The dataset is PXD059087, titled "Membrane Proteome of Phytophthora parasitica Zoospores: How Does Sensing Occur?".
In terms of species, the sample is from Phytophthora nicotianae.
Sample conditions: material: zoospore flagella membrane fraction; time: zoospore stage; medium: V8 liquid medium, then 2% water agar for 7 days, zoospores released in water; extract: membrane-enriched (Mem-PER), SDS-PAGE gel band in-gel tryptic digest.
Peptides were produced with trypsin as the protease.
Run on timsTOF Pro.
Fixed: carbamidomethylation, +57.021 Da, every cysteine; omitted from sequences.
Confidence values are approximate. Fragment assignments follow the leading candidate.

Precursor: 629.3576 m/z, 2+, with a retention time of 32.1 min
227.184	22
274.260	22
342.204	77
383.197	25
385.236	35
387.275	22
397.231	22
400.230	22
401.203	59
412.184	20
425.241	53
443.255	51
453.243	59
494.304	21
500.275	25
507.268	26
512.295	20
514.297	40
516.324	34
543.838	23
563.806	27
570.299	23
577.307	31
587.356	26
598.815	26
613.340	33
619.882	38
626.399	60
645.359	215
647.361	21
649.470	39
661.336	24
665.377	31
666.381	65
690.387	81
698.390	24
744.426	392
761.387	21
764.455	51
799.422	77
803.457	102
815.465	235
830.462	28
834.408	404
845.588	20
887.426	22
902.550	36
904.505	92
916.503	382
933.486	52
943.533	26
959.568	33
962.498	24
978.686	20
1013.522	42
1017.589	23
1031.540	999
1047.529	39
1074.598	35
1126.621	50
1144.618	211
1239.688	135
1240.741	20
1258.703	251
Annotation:
387.275	y3 +LVR
516.324	y4 +E
645.359	y5 +E
744.426	y6 +V
815.465	y7 +A
916.503	y8 +T
1031.540	y9 +D
1144.618	y10 +L
342.204	b3 +ILD
443.255	b4 +T
514.297	b5 +A
1013.522	y9-H2O
507.268	y9-H2O++
1126.621	y10-H2O
563.806	y10-H2O++
425.241	b4-H2O
401.203	internal-LDTA
Best candidate: ILDTAVEELVR
Estimated confidence: near certain
Formula: C55H96N14O19; Error: +2.4 ppm; Explained intensity: 55%; Backbone bonds with an ion: 8 of 10; Termini: one end was not made by the enzyme